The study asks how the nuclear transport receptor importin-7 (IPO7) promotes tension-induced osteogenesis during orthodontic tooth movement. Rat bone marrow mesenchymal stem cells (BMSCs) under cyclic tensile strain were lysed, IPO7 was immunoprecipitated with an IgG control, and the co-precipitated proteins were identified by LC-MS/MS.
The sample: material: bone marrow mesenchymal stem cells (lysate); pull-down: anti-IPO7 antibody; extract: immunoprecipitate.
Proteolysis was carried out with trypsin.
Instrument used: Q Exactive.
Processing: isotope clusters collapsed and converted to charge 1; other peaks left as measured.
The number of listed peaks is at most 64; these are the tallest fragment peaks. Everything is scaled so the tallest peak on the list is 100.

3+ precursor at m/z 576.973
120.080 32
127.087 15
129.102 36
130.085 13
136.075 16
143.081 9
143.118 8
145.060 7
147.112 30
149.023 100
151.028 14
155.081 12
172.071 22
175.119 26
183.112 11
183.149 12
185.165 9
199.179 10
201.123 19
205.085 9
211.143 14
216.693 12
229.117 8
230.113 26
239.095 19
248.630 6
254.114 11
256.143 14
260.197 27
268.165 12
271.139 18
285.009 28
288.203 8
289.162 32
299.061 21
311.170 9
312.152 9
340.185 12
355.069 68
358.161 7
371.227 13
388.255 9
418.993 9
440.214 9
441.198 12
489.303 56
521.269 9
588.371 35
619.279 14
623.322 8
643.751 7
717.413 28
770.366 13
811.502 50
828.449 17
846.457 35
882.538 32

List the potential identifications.
AAGPLESSGIEEVTQLK
Confidence: very high, 99%

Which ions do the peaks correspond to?
- 129.10: y1-H2O
- 130.09: y1-NH3
- 143.08: b2
- 147.11: y1
- 260.20: y2
- 268.17: internal GPL
- 340.19: internal PLE
- 358.16: internal EEV
- 371.23: y3-NH3
- 388.26: y3
- 489.30: y4
- 521.27: b6-H2O
- 588.37: y5
- 717.41: y6
- 770.37: b9
- 828.45: y7-H2O
- 846.46: y7

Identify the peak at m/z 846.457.
m/z 846.457 is due to y7, that is, the last 7 residues (EEVTQLK), charge 1+.

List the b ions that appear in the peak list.
b2 and b9.

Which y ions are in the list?
y1, y2, y3, y4, y5, y6 and y7.

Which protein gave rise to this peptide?
Ribosome-binding protein 1 (Rrbp1, F1M853), residues 1377 to 1393.